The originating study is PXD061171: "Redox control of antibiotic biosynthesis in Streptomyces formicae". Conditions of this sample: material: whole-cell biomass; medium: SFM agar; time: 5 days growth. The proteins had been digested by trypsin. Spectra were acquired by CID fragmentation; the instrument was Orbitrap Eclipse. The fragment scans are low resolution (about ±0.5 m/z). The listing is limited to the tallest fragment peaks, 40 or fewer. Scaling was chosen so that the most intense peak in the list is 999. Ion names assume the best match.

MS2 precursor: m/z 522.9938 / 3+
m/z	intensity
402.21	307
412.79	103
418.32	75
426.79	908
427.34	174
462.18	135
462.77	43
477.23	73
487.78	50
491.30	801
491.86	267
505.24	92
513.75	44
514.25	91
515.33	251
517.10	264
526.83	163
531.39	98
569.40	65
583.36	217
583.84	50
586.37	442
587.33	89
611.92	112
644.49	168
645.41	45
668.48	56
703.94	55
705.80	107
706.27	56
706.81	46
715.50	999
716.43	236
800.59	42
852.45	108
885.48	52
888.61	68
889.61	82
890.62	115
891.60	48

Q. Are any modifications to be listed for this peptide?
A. Yes (a TMTpro tag on the N-terminus).

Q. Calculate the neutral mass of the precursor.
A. Subtract 1.00728 from the m/z and multiply the result by 3: 1565.960 Da.

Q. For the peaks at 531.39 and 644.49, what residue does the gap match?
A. A difference of 113.10 is observed; it matches leucine or isoleucine (L/I), residue mass 113.08.

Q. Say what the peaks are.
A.
402.21 y4
515.33 y5 +L
586.37 y6 +A
852.45 y8 +HE
462.18 y9++ +A
418.32 b1 +[TMTpro]-I
531.39 b2 +L
644.49 b3 +L
491.30 b6++ +AHE
526.83 b7++ +A
583.36 b8++ +L
611.92 b9++ +G
668.48 b10++ +I
426.79 y8++ or b5++
715.50 b4 or y7
517.10 precursor-H2O+++
587.33 y6 isotope
645.41 b3 isotope

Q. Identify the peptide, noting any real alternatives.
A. [TMTpro]-ILLAHEALGIGR
Match probability: 99%